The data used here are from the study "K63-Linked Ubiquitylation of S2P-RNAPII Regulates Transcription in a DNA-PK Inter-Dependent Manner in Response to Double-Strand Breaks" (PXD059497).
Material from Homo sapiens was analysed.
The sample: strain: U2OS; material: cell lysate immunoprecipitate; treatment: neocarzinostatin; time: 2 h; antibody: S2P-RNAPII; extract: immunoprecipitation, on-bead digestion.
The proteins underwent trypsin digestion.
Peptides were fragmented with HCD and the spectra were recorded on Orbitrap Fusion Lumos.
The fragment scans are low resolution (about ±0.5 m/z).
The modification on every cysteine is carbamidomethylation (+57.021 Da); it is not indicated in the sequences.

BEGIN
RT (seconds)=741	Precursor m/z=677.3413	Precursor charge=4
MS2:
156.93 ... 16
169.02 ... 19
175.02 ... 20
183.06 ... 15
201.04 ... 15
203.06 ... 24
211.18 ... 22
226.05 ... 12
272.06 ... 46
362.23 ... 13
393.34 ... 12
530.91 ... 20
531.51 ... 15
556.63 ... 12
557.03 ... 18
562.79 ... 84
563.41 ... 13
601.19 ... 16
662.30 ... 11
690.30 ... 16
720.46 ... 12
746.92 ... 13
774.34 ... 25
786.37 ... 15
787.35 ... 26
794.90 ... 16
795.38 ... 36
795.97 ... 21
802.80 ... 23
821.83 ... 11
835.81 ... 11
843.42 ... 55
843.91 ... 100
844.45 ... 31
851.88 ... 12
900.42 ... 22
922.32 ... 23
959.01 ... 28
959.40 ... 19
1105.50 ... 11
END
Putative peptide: SDSDKSSSQVPPILQETDKSKSNTK [probable, 90%]
PTMs: none | Elemental formula: C111H188N32O46 | Monoisotopic mass: 2705.3355 Da | Precursor error: +0.2 ppm | Matched intensity: 42% | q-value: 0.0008 | Protein: Protein LYRIC (MTDH, Q86UE4) | Protein positions: 527-551 | Species: Homo sapiens | Observed mass: 2705.336 Da | Order not fixed by the main ion series: S1-D2, S3-Q9, P12-T17, D18-S22, N23-K25
Ions assigned: 175.02 [a(2)] | 203.06 [b(2)] | 272.06 [b(3)-H2O] | 362.23 [y(3)] | 562.79 [y(15) 3+] | 690.30 [b(7)-NH3 or y(12) 2+] | 795.38 [y(14) 2+] | 835.81 [y(23) 3+] | 843.91 [y(15) 2+] | 900.42 [b(17) 2+] | 922.32 [b(9)]